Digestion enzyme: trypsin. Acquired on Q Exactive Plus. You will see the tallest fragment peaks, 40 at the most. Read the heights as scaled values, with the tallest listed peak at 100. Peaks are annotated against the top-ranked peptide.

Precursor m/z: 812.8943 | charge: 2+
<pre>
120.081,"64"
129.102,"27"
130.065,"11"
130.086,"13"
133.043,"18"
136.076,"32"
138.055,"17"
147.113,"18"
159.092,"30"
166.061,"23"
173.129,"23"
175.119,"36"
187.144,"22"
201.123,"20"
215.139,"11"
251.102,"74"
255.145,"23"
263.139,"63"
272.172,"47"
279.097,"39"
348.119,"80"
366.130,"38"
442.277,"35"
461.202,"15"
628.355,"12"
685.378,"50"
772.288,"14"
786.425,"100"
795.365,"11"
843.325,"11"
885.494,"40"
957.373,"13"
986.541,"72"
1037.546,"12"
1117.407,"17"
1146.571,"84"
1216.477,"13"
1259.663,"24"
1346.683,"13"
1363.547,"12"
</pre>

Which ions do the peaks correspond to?
133.043 (C(cam) immonium), 136.076 (Y immonium), 159.092 (W immonium), 173.129 (internal-SL-CO), 175.119 (y1+), 201.123 (internal-SL), 251.102 (a2+), 255.145 (y2-NH3+), 272.172 (y2+), 279.097 (b2+), 348.119 (b3-H2O+), 366.130 (b3+), 442.277 (y4+), 461.202 (b4-H2O+), 628.355 (y5+), 685.378 (y6+), 786.425 (y7+), 885.494 (y8+), 986.541 (y9+), 1146.571 (y10+), 1259.663 (y11+), 1346.683 (y12+)

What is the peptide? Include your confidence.
DYSLC(cam)TVTGWGLPR
Est. probability: 99%

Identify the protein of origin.
Probable threonine protease PRSS50 (JEQ12_008523, A0A835ZXE5), residues 1095 to 1108 (not unique: other genes encoding it, 1).

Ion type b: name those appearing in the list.
b2 and b3.

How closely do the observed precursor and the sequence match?
By calculation the m/z is 812.8930, which means an error of +1.5 ppm.

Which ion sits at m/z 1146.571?
The ion y10+ gives the peak at m/z 1146.571; it corresponds to the last 10 residues (CTVTGWGLPR), charge 1+.